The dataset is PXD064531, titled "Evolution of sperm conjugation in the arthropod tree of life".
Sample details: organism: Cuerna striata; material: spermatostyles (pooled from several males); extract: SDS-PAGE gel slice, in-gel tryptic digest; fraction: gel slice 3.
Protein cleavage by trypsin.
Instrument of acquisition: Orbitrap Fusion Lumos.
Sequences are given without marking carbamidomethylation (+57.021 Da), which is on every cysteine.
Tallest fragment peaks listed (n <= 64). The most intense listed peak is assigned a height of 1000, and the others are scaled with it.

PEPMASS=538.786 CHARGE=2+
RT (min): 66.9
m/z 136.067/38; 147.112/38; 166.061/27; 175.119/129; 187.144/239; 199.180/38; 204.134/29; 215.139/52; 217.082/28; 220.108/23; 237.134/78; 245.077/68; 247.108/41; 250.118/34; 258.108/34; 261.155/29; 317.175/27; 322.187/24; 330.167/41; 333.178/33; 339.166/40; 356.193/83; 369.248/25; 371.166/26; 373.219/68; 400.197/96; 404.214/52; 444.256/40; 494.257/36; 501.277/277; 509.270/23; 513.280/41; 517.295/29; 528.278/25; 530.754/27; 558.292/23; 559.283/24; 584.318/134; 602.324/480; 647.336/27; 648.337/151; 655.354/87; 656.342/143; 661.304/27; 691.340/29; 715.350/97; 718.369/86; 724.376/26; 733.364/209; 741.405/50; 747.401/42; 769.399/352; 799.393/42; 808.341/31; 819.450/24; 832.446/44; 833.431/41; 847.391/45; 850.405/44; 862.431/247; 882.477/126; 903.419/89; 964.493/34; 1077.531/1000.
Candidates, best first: {"TLDVMIAEGK": "99%"}
Chemical formula: C46H81N11O16S; Calculated monoisotopic mass: 1075.5583 Da; Share of listed intensity explained: 18%; Backbone bonds with an ion: 8 of 9; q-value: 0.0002; Measured neutral mass: 1075.557 Da
Ion assignments:
147.112: y1
187.144: a2
204.134: y2
215.139: b2
330.167: b3
333.178: y3
404.214: y4
517.295: y5
648.337: y6
655.354: b6-H2O
747.401: y7
862.431: y8